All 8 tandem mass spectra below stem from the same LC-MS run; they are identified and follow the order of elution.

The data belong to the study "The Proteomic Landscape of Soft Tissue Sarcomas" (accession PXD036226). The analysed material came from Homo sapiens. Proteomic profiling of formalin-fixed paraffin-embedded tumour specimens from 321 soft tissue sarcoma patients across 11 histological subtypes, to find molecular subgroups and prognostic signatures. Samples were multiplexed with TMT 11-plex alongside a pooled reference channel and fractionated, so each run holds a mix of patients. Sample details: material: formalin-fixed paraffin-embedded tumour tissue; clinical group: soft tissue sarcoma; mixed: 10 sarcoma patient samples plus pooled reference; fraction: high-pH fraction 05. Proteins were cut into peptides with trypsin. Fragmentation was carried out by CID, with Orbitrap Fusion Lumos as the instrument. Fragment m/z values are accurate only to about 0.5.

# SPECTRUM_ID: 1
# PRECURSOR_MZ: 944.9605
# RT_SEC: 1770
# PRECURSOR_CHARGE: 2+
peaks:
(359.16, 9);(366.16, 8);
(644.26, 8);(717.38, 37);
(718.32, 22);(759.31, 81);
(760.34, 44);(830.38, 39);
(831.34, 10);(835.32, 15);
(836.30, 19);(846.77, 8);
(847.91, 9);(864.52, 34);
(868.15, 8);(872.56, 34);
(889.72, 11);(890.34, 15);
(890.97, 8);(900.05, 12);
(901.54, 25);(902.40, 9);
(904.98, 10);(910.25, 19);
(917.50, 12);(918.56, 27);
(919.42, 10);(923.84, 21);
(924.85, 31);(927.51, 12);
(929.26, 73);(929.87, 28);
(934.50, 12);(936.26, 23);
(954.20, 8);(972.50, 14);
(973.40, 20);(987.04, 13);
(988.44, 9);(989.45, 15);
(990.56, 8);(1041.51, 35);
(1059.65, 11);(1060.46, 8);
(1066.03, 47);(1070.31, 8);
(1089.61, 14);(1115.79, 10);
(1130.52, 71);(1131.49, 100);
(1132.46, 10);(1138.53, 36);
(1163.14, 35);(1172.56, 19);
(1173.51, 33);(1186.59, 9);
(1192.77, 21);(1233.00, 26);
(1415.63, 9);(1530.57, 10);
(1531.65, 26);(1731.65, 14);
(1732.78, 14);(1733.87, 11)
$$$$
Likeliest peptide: (+229.16)-EGGGGGDAAAAEGGAGAAASR
Conf.: 90%
Mass error: +10.1 ppm
Neutral mass: 1887.906 Da
Identified fragments: 717.38 is y9 | 917.50 is y11 +AE | 988.44 is y12 +A | 1059.65 is y13 +A | 1130.52 is y14 +A | 1530.57 is y20 | 359.16 is b1 +(+229.16)-E | 644.26 is b6 | 759.31 is b7 +D | 830.38 is b8 +A | 901.54 is b9 +A | 972.50 is b10 +A | 1172.56 is b12 +AE | 936.26 is prec-H2O++ | 718.32 is y9 isotope | 760.34 is b7 isotope | 831.34 is b8 isotope | 902.40 is b9 isotope | 1060.46 is y13 isotope

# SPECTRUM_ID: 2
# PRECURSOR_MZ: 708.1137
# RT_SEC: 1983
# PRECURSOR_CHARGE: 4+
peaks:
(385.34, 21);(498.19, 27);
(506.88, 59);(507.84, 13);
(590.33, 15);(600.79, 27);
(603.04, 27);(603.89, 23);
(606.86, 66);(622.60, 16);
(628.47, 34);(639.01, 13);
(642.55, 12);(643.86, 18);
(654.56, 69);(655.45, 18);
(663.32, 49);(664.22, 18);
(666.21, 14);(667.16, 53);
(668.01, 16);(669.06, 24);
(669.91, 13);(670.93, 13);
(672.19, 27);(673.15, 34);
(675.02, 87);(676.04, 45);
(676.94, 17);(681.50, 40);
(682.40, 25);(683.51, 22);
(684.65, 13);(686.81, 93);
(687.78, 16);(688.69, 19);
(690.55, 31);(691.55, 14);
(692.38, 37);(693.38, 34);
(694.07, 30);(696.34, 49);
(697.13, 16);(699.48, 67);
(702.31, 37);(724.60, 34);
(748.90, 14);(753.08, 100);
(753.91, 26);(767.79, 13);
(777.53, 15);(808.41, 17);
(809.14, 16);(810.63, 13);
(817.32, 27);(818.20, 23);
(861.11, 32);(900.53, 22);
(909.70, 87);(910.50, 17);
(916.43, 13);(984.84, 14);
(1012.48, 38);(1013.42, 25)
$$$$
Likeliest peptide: (+229.16)-EAHSDENPSEGDGAVNK(+229.16)EEK(+229.16)
Conf.: 99%
Mass error: +7.9 ppm
Neutral mass: 2828.426 Da
Identified fragments: 603.04 is y6++ | 724.60 is y9++ +DGA | 753.08 is y10++ +G | 817.32 is y11++ +E | 861.11 is y12++ +S | 909.70 is y13++ +P | 606.86 is y13+++ | 385.34 is b5++ | 1012.48 is b7 +EN | 506.88 is b7++ | 663.32 is b10++ +PSE | 1013.42 is b7 isotope

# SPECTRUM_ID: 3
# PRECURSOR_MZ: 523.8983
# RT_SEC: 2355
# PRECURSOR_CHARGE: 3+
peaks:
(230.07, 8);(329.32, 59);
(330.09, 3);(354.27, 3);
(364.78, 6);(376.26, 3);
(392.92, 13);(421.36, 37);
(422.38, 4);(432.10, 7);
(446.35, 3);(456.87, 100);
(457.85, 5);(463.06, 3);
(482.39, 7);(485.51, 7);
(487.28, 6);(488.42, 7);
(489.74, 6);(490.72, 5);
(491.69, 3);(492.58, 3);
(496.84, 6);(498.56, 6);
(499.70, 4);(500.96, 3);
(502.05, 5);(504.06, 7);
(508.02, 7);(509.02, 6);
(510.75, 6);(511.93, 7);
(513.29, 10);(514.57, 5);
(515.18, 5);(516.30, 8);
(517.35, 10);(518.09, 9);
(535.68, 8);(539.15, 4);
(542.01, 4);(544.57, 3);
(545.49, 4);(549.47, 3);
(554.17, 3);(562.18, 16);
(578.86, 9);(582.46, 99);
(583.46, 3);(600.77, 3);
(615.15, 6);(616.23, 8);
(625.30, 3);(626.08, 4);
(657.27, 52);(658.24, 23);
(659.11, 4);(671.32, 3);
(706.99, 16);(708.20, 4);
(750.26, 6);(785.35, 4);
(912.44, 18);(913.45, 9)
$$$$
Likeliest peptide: (+229.16)-NC(+57.02)MDIDEC(+57.02)QR
Conf.: 90%
Mass error: +9.3 ppm
Neutral mass: 1568.673 Da
Identified fragments: 354.27 is y5++ | 750.26 is b4 | 518.09 is prec-H2O+++

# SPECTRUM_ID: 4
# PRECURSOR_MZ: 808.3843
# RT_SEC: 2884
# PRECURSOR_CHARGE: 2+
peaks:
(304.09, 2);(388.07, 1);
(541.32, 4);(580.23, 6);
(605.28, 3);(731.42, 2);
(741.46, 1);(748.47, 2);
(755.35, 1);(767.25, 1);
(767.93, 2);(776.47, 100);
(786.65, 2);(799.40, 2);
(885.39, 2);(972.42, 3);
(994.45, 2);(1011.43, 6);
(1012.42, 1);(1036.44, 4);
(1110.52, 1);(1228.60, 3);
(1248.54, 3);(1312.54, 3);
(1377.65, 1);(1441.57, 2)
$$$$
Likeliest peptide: (+229.16)-M(+15.99)LDQSTDFEER
Conf.: 90%
Mass error: +8.8 ppm
Neutral mass: 1614.754 Da
Identified fragments: 304.09 is y2 +ER | 580.23 is y4 +FE | 1011.43 is y8 | 605.28 is b3 +(+229.16)-M(+15.99)LD | 1036.44 is b7 | 1312.54 is b9 +FE | 1441.57 is b10 +E | 799.40 is prec-H2O++ | 1012.42 is y8 isotope

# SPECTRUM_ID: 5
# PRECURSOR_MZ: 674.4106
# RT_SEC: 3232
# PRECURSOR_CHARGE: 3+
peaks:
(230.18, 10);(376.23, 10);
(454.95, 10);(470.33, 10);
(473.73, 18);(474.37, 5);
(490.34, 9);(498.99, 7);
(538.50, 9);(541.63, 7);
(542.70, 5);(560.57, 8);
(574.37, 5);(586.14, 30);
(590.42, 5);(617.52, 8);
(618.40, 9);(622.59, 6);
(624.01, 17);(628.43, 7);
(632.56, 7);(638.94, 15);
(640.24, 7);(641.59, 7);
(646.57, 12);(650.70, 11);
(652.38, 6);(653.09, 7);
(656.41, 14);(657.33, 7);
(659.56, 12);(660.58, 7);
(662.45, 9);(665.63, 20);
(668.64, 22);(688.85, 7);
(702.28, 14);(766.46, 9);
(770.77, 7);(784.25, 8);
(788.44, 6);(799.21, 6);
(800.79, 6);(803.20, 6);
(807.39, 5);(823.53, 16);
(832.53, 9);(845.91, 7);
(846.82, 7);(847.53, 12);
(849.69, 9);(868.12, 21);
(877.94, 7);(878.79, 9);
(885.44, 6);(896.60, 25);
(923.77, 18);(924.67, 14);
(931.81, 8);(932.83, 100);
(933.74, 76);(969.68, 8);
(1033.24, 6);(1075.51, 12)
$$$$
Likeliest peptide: (+229.16)-GPAYGLSAEVK(+229.16)NK(+229.16)
Conf.: 99%
Mass error: +8.6 ppm
Neutral mass: 2020.210 Da
Identified fragments: 376.23 is y1 +K(+229.16) | 490.34 is y2 +N | 847.53 is y3 +K(+229.16) | 574.37 is y6++ +AEV | 617.52 is y7++ +S | 702.28 is y9++ +GL | 868.12 is y12++ +PAY | 618.40 is b4 | 788.44 is b6 +GL | 1075.51 is b9 +SAE | 766.46 is b11++ +VK(+229.16) | 823.53 is b12++ +N | 473.73 is b8++ or y4++ | 538.50 is b9++ or y5++ | 668.64 is prec-H2O+++

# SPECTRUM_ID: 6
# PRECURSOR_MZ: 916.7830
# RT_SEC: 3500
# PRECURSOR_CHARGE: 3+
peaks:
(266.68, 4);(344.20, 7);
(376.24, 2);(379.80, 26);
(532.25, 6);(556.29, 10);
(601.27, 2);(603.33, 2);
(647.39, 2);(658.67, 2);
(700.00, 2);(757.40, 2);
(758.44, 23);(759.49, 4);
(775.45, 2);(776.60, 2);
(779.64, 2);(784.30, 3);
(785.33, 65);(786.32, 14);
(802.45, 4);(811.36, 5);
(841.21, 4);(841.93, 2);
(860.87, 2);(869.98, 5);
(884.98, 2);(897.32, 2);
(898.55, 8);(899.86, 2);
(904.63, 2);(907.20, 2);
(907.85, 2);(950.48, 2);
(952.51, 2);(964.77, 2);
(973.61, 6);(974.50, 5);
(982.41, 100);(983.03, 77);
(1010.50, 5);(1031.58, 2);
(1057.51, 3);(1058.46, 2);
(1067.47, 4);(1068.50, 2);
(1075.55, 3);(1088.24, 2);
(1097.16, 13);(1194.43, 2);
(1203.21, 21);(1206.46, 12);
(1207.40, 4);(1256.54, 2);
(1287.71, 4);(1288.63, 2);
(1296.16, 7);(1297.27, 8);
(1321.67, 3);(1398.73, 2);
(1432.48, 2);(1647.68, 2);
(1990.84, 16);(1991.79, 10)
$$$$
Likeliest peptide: (+229.16)-NPDNDPQGPWC(+57.02)YTTDPEK(+229.16)R
Conf.: 99%
Mass error: +9.3 ppm
Neutral mass: 2747.327 Da
Identified fragments: 532.25 is y2 +K(+229.16)R | 266.68 is y2++ | 758.44 is y4 +PE | 379.80 is y4++ | 1075.55 is y7 +TTD | 1398.73 is y9 +C(+57.02)Y | 869.98 is y12++ +GPW | 982.41 is y14++ +PQ | 1097.16 is y16++ +ND | 1203.21 is y18++ +PD | 802.45 is y18+++ | 344.20 is b1 +(+229.16)-N | 556.29 is b3 +PD | 785.33 is b5 +ND | 1010.50 is b7 +PQ | 1067.47 is b8 +G | 1990.84 is b15 | 1287.71 is b18++ +PEK(+229.16) | 1057.51 is y7-H2O | 973.61 is y14-H2O++ | 759.49 is y4 isotope | 786.32 is b5 isotope | 1058.46 is y7-H2O isotope | 1068.50 is b8 isotope | 1991.79 is b15 isotope

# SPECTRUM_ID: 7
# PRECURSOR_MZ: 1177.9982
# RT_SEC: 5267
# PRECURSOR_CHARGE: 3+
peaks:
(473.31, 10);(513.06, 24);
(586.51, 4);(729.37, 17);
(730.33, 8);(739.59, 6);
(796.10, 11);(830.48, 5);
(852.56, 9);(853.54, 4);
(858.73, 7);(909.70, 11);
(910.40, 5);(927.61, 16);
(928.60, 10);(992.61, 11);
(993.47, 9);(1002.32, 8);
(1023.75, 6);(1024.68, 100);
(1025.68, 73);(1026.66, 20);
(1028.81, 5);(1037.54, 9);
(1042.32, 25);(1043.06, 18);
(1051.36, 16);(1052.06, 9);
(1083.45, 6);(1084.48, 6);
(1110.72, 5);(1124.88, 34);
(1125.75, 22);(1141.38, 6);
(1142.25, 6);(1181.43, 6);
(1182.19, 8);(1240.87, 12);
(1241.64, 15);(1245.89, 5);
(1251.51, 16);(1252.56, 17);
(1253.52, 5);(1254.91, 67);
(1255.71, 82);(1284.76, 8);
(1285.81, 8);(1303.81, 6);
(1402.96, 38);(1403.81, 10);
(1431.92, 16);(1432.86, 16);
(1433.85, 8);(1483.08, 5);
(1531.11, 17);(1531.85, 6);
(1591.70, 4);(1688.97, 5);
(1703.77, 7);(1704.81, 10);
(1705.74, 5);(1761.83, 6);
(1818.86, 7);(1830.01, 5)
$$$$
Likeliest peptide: (+229.16)-THTC(+57.02)PPC(+57.02)PAPELLGGPSVFLFPPK(+229.16)PK(+229.16)
Conf.: 99%
Mass error: +9.5 ppm
Neutral mass: 3530.973 Da
Identified fragments: 473.31 is y2 +PK(+229.16) | 830.48 is y3 +K(+229.16) | 927.61 is y4 +P | 1024.68 is y5 +P | 513.06 is y5++ | 586.51 is y6++ +F | 1284.76 is y7 +L | 1431.92 is y8 +F | 1531.11 is y9 +V | 1141.38 is y17++ | 729.37 is b4 | 1083.45 is b7 +PPC(+57.02) | 1251.51 is b9 +PA | 796.10 is b12++ +PEL | 1703.77 is b13 +L | 852.56 is b13++ | 1051.36 is b18++ | 1124.88 is b19++ +F | 1254.91 is b21++ +LF | 992.61 is b17-H2O++ | 909.70 is b15++ or y4-H2O | 730.33 is b4 isotope | 928.60 is y4 isotope | 1025.68 is y5 isotope | 1432.86 is y8 isotope

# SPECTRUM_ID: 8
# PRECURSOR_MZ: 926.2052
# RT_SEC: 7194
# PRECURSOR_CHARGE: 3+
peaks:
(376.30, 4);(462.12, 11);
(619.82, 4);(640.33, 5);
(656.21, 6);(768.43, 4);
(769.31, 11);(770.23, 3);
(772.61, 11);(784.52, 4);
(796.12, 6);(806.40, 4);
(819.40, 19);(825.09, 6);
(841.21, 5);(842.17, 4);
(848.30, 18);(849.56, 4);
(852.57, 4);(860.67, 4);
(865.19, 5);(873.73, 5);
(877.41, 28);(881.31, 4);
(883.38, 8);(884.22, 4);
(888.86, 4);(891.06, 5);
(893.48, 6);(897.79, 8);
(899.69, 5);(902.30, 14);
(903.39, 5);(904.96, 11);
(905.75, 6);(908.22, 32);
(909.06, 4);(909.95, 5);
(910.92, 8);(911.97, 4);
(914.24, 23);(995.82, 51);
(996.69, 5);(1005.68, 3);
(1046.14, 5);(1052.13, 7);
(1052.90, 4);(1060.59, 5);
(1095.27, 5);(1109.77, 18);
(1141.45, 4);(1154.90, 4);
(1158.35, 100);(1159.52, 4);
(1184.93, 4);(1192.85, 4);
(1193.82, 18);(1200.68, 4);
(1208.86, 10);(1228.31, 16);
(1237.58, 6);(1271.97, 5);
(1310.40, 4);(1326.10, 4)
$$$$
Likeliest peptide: (+42.01)-SSSGTPDLPVLLTDLK(+229.16)IQYTK(+229.16)
Conf.: 99%
Mass error: +9.4 ppm
Neutral mass: 2775.594 Da
Identified fragments: 376.30 is y1 +K(+229.16) | 640.33 is y3 +YT | 768.43 is y4 +Q | 841.21 is y10++ | 897.79 is y11++ +L | 995.82 is y13++ +PV | 1052.13 is y14++ +L | 1109.77 is y15++ +D | 1158.35 is y16++ +P | 772.61 is y16+++ | 1208.86 is y17++ +T | 462.12 is b5 | 1228.31 is y18-H2O++ | 819.40 is y18-H2O+++ | 848.30 is y19-H2O+++ | 877.41 is y20-H2O+++ | 769.31 is b8-H2O | 770.23 is b8-H2O isotope